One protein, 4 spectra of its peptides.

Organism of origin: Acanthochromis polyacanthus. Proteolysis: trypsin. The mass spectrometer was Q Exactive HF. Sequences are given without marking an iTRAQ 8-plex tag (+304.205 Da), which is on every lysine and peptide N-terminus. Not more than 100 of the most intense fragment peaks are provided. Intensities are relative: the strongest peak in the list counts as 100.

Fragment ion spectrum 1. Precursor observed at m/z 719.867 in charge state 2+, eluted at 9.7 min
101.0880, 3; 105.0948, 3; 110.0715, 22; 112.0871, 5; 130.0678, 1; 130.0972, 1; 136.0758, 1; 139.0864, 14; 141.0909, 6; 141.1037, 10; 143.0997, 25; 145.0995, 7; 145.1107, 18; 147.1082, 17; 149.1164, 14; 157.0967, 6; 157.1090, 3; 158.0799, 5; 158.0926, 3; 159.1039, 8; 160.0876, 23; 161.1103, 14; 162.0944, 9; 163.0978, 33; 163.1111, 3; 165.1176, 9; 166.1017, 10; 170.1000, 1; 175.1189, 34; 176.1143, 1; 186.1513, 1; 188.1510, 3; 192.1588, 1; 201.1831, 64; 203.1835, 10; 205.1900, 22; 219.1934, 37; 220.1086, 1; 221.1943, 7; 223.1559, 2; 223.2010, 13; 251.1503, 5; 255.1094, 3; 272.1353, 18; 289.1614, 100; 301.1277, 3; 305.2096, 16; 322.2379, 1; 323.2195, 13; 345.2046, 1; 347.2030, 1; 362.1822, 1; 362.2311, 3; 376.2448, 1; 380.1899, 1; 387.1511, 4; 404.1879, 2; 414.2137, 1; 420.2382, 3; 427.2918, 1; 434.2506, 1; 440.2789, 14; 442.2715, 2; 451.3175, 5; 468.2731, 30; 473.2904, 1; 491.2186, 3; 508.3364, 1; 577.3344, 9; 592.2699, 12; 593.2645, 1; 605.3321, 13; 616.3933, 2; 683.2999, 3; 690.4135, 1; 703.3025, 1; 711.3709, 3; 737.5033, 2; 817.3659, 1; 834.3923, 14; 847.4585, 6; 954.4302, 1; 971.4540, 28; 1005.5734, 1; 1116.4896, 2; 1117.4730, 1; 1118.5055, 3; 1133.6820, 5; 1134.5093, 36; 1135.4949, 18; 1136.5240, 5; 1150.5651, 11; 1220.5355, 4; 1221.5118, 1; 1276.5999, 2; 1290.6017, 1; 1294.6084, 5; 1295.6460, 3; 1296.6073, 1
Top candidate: YHLETSDNR
Assignment confidence: 0.99
Peaks accounted for:
175.1189  y1+ +R
289.1614  y2+ +N
404.1879  y3+ +D
491.2186  y4+ +S
592.2699  y5+ +T
834.3923  y7+ +LE
971.4540  y8+ +H
468.2731  b1+ +Y
605.3321  b2+ +H
847.4585  b4+ +LE
1150.5651  b7+ +TSD
157.1090  y1-H2O+
158.0926  y1-NH3+
272.1353  y2-NH3+
703.3025  y6-H2O+
817.3659  y7-NH3+
954.4302  y8-NH3+
440.2789  a1+
577.3344  a2+
690.4135  a3+
362.1822  int. HLE-H2O
380.1899  int. HLE
110.0715  imm. H
112.0871  imm. R-NH3
136.0758  imm. Y
305.2096  tag ion

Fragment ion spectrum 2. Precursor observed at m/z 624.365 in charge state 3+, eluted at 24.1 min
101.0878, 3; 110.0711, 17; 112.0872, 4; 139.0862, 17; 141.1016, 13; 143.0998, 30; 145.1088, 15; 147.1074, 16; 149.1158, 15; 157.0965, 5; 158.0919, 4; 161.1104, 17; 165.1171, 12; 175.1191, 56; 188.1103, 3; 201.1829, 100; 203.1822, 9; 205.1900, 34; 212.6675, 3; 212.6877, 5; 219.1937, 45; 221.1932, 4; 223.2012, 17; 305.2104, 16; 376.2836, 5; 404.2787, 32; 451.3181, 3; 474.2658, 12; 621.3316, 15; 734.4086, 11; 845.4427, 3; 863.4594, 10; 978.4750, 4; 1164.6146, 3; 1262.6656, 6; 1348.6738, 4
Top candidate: VGKDELFGLER
Assignment confidence: 0.99
Peaks accounted for:
175.1191  y1+ +R
474.2658  y4+ +GLE
621.3316  y5+ +F
734.4086  y6+ +L
863.4594  y7+ +E
978.4750  y8+ +D
404.2787  b1+ +V
158.0919  y1-NH3+
845.4427  y7-H2O+
376.2836  a1+
112.0872  imm. R-NH3
305.2104  tag ion

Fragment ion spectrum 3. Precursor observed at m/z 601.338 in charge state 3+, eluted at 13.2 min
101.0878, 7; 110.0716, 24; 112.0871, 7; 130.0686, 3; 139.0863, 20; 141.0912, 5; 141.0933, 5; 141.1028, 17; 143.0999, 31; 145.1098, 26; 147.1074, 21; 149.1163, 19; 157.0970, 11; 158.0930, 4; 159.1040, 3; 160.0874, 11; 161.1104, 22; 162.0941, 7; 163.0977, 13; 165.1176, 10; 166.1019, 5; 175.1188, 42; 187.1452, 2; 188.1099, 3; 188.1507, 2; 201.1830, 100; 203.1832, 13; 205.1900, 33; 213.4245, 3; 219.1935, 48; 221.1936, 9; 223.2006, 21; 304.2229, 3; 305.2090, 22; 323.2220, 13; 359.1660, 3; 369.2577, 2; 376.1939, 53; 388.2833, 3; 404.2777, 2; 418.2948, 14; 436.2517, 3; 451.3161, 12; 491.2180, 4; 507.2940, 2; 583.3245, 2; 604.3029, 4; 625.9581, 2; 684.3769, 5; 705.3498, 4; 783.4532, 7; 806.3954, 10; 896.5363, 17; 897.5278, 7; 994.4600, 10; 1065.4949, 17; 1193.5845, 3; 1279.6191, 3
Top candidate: KAGMTTLDSNR
Assignment confidence: 0.99
Peaks accounted for:
175.1188  y1+ +R
376.1939  y3+ +SN
491.2180  y4+ +D
604.3029  y5+ +L
705.3498  y6+ +T
806.3954  y7+ +T
994.4600  y9+ +GM
1065.4949  y10+ +A
369.2577  b1++ +K
158.0930  y1-NH3+
359.1660  y3-NH3+
112.0871  imm. R-NH3
305.2090  tag ion

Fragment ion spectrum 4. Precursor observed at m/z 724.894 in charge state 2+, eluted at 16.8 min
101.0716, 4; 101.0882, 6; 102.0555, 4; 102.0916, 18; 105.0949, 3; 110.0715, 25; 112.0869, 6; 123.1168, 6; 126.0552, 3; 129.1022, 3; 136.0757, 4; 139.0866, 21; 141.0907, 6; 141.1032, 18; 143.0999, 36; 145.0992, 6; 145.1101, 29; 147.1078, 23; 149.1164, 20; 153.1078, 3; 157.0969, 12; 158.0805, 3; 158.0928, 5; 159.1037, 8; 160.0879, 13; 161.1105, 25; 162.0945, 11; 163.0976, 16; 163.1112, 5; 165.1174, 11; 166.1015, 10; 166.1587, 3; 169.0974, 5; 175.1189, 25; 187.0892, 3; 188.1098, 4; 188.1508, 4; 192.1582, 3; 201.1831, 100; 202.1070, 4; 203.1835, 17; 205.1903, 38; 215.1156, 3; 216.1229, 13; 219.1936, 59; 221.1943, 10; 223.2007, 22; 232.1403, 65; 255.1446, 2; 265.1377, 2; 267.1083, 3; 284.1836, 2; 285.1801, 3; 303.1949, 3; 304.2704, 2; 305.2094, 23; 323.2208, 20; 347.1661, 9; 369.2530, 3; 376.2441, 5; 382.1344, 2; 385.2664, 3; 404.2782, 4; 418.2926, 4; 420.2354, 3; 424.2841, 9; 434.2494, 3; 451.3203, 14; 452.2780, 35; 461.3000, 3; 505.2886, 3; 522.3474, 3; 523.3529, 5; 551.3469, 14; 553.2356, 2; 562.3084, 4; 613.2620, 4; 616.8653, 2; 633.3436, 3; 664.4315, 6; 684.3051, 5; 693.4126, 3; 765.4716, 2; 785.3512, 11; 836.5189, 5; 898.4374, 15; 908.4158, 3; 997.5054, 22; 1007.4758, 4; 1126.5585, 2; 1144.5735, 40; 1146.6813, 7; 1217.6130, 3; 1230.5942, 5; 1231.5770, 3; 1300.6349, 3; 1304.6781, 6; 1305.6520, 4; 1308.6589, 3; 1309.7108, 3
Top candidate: FVITAHEDGR
Assignment confidence: 0.99
Peaks accounted for:
175.1189  y1+ +R
232.1403  y2+ +G
347.1661  y3+ +D
613.2620  y5+ +HE
684.3051  y6+ +A
785.3512  y7+ +T
898.4374  y8+ +I
997.5054  y9+ +V
452.2780  b1+ +F
551.3469  b2+ +V
664.4315  b3+ +I
765.4716  b4+ +T
836.5189  b5+ +A
158.0928  y1-NH3+
215.1156  y2-NH3+
424.2841  a1+
523.3529  a2+
382.1344  int. HED
102.0555  imm. E
110.0715  imm. H
112.0869  imm. R-NH3
305.2094  tag ion

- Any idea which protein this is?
  Fascin (A0A3Q1GQQ5).

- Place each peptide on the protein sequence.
  FVITAHEDGR (90-99), YHLETSDNR (186-194), VGKDELFGLER (248-258), KAGMTTLDSNR (399-409).

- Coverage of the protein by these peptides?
  41 of the 495 residues, or 8%.